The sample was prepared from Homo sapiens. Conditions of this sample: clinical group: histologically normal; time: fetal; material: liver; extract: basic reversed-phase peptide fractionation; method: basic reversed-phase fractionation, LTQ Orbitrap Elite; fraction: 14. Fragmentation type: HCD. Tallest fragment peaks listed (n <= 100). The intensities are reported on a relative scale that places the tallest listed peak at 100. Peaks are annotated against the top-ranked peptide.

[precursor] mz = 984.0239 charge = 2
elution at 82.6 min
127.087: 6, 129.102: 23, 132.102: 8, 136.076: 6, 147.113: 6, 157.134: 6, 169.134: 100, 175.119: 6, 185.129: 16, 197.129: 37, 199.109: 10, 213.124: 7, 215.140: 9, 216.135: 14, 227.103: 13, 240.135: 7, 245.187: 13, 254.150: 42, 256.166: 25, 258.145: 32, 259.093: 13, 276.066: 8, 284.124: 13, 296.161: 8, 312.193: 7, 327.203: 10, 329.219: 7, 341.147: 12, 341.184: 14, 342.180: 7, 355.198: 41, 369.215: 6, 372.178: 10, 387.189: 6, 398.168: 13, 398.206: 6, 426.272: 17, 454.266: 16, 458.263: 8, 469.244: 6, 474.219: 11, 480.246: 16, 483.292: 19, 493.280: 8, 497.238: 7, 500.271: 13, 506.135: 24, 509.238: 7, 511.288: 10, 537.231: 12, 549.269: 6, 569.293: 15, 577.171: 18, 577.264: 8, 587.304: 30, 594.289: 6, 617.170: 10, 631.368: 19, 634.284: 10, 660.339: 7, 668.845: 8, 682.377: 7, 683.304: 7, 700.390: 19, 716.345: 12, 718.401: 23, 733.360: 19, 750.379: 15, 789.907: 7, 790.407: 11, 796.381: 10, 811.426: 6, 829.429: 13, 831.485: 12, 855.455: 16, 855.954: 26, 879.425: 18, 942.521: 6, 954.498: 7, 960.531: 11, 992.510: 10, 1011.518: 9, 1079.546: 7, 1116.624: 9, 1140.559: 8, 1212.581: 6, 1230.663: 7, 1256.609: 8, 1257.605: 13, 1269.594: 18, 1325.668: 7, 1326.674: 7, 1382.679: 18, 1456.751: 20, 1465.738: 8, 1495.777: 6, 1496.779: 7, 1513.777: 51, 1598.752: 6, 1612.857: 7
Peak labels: 132.102 y_1 +I | 245.187 y_2 +L | 631.368 y_5 +KEE | 718.401 y_6 +S | 831.485 y_7 +L | 960.531 y_8 +E | 1116.624 y_10 +GV | 1230.663 y_11 +N | 1456.751 y_13 +PE | 1513.777 y_14 +G | 1612.857 y_15 +V | 855.455 y_16++ +P | 258.145 b_3 +SGL | 355.198 b_4 +P | 454.266 b_5 +V | 511.288 b_6 +G | 700.390 y_6-H2O | 942.521 y_8-H2O | 1495.777 y_14-H2O | 240.135 b_3-H2O | 493.280 b_6-H2O | 327.203 a_4 | 426.272 a_5 | 483.292 a_6 | 254.150 internal PVG | 284.124 internal GPE | 329.219 internal LSK | 341.147 internal PEN | 372.178 internal EEL | 387.189 internal KEE | 398.168 internal GPEN | 458.263 internal ELSK | 474.219 internal SKEE | 480.246 internal PVGPE | 497.238 internal PENGV | 500.271 internal KEEL | 594.289 internal PVGPEN | 855.954 y_16++ 13C | 1496.779 y_14-H2O 13C
Call: SGLPVGPENGVELSKEELI (firm)
Precursor error: +3.7 ppm
Species: Homo sapiens
Observed mass: 1966.033 Da
Stretches of unproven order: S1-L3, P7-E8, G10-V11, K15-E17